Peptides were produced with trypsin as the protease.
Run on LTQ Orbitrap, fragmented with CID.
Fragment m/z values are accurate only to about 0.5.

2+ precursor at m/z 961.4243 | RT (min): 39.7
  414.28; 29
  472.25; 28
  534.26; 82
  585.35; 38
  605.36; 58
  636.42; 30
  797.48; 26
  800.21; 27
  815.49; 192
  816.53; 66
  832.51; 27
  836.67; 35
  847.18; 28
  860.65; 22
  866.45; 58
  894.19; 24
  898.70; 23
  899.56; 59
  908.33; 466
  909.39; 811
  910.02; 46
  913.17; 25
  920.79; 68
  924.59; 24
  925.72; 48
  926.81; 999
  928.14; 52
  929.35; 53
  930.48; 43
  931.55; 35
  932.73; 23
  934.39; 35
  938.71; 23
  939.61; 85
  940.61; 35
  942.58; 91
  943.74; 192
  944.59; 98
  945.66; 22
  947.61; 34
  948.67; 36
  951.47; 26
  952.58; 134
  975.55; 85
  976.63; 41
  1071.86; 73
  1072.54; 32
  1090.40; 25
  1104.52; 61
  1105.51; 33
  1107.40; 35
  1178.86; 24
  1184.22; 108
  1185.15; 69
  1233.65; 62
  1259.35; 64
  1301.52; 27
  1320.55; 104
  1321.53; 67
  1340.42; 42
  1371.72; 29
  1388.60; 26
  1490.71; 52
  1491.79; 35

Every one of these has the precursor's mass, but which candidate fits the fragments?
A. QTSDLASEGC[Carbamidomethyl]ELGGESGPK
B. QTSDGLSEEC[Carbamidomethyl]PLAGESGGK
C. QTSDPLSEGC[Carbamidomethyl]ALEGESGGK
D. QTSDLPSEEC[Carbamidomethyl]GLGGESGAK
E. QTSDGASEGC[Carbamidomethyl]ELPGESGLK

Answer: B
Count of matched b and y ions: 5 for A, 12 for B, 5 for C, 3 for D and 4 for E.

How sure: almost certain, 99%
Ion assignments:
mz,ion
534.26,y6
605.36,y7
815.49,y9
975.55,y10
1104.52,y11
1233.65,y12
1320.55,y13
1490.71,y15
1107.40,b10
1388.60,b13
797.48,y9-H2O
414.28,b4-H2O
472.25,b5-NH3
585.35,b6-NH3
929.35,b9-H2O
1090.40,b10-NH3
1371.72,b13-NH3
952.58,precursor-H2O²⁺
816.53,y9+i
976.63,y10+i
1105.51,y11+i
1321.53,y13+i
1491.79,y15+i